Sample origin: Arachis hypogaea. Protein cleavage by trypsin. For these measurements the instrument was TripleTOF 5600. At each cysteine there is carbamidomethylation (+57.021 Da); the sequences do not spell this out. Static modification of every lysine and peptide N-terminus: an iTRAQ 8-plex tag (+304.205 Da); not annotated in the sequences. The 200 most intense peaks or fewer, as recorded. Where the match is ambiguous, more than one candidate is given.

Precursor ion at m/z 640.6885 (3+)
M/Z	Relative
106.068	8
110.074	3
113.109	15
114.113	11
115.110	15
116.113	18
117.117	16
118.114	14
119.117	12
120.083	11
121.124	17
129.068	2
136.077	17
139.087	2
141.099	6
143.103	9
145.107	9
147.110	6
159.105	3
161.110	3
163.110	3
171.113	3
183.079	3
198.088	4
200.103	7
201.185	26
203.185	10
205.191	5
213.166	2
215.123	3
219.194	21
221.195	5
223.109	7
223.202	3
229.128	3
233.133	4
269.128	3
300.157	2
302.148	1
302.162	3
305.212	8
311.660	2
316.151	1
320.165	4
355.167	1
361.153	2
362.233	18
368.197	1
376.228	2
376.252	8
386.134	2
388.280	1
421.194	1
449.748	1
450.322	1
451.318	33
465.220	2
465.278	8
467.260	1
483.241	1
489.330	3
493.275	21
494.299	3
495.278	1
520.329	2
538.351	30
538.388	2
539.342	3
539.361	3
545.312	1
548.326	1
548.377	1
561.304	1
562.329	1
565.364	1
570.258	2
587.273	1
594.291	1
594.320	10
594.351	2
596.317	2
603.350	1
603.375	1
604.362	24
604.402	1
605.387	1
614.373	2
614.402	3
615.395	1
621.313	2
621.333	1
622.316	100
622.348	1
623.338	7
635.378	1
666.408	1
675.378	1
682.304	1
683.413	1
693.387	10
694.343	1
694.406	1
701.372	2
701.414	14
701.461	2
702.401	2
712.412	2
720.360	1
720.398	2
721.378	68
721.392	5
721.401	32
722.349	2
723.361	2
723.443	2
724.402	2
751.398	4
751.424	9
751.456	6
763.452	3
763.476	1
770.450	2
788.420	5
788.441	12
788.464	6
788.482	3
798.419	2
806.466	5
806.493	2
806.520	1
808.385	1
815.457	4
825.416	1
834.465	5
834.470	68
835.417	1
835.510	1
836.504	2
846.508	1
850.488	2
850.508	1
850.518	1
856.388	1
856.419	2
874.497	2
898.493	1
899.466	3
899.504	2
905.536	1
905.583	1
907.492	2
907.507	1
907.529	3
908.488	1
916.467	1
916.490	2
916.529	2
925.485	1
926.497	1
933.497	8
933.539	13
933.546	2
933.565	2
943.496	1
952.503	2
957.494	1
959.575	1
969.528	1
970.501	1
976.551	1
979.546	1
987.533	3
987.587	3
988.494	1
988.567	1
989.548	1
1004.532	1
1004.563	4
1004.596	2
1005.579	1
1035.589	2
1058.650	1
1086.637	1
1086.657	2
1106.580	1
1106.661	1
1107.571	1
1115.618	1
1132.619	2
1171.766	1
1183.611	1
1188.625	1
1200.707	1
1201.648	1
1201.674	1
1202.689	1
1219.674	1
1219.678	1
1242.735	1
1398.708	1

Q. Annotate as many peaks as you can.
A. 451.32: y(1), 538.35: y(2), 701.41: y(3), 788.44: y(4), 916.49: y(5), 987.53: y(6), 362.23: b(1), 493.28: b(2), 622.32: b(3), 721.39: b(4), 834.47: b(5), 933.54: b(6), 1004.56: b(7), 1132.62: b(8), 1219.67: b(9), 520.33: y(2)-H2O, 683.41: y(3)-H2O, 898.49: y(5)-H2O, 899.47: y(5)-NH3, 449.75: y(5)-H2O 2+, 969.53: y(6)-H2O, 970.50: y(6)-NH3, 1115.62: b(8)-NH3, 1201.65: b(9)-H2O, 465.28: a(2), 594.32: a(3), 693.39: a(4), 905.54: a(6), 171.11: int VA, 200.10: int AQ, 136.08: imm. Y, 305.21: intact tag, 113.11: reporter ion, 114.11: reporter ion, 115.11: reporter ion, 116.11: reporter ion, 117.12: reporter ion, 118.11: reporter ion, 119.12: reporter ion

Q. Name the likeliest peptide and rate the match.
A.
1. GMEVLVAQSYSK [99%]